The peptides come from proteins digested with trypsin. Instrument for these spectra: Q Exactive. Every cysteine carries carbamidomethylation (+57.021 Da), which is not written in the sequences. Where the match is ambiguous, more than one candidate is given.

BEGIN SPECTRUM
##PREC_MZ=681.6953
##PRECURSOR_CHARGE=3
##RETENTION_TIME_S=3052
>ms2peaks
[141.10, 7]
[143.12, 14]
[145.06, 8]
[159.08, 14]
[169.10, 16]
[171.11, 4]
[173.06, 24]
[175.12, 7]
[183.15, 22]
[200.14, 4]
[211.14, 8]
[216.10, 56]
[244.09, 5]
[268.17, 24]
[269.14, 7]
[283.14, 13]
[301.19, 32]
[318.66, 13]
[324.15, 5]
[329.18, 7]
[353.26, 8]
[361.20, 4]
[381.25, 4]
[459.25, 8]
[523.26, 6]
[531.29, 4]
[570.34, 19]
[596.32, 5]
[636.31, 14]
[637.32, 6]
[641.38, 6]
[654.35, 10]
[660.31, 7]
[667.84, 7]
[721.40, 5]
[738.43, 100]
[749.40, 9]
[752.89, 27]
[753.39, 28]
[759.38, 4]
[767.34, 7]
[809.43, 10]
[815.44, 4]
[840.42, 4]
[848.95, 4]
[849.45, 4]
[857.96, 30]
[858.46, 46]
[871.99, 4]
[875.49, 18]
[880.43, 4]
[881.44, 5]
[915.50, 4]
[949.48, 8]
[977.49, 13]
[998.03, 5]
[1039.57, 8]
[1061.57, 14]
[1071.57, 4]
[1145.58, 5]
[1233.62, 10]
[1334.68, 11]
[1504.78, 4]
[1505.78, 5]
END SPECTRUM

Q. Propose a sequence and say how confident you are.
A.
  TGGIPLGLTGDWHPAPQGLR [99%]

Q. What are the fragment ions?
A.
- 175.12: y1
- 570.34: y5
- 641.38: y6
- 738.43: y7
- 875.49: y8
- 1061.57: y9
- 531.29: y9++
- 1233.62: y11
- 667.84: y12++
- 1504.78: y14
- 752.89: y14++
- 809.43: y15++
- 857.96: y16++
- 159.08: b2
- 216.10: b3
- 329.18: b4
- 721.40: y7-NH3
- 361.20: y7-NH3++
- 858.46: y8-NH3
- 848.95: y16-H2O++
- 849.45: y16-NH3++
- 301.19: a4
- 141.10: internal PA-CO
- 143.12: internal GI-CO
- 169.10: internal PA
- 171.11: internal GI
- 183.15: internal IP-CO
- 211.14: internal IP
- 268.17: internal GIP
- 283.14: internal PQG
- 324.15: internal WH
- 381.25: internal GIPL
- 753.39: y14++ M+1
- 1505.78: y14 M+1
Probably co-isolated: DGAPTGATHAIPAVFTSPIRPDIVQQVHTGM[Oxidation]AK [z=5] - b2 173.06, b3 244.09, y5 523.26, y6 660.31, y7 759.38